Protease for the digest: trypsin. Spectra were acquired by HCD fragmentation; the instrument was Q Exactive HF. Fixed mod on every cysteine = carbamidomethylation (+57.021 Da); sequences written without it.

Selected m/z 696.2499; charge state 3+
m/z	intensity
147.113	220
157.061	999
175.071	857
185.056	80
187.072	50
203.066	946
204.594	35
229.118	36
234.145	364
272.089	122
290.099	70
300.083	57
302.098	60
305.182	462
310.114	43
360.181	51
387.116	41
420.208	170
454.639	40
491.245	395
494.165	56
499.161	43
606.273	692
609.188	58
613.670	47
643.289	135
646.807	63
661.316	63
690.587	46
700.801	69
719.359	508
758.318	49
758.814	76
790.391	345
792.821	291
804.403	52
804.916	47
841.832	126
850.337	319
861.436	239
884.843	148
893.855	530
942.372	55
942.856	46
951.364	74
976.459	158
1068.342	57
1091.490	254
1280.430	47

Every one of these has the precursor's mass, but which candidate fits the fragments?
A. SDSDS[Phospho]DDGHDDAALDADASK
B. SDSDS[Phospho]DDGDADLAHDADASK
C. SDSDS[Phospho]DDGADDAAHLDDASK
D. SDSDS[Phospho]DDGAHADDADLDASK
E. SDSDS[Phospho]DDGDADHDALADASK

It is A, SDSDS[Phospho]DDGHDDAALDADASK. Ion types: b and y; matched: 19 for A, 12 for B, 10 for C, 12 for D and 12 for E.

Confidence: 98%
Assigned peaks:
| m/z | ion |
|---|---|
| 147.113 | y1 |
| 175.071 | a2 |
| 185.056 | b2-H2O |
| 187.072 | DA internal |
| 203.066 | b2 |
| 229.118 | LD internal |
| 234.145 | y2 |
| 272.089 | b3-H2O |
| 290.099 | b3 |
| 302.098 | DDA internal |
| 305.182 | y3 |
| 310.114 | DGH internal |
| 360.181 | y7(2+) |
| 387.116 | b4-H2O |
| 420.208 | y4 |
| 491.245 | y5 |
| 606.273 | y6 |
| 613.670 | b11(2+) |
| 643.289 | y13(2+) |
| 690.587 | p-NH3(3+) |
| 700.801 | y14(2+) |
| 719.359 | y7 |
| 758.318 | y15(2+) |
| 758.814 | y15(2+) iso1 |
| 790.391 | y8 |
| 792.821 | y16-H3PO4(2+) |
| 850.337 | y17-H3PO4(2+) |
| 861.436 | y9 |
| 893.855 | y18-H3PO4(2+) |
| 942.856 | y18(2+) |
| 951.364 | y19-H3PO4(2+) |
| 976.459 | y10 |
| 1091.490 | y11 |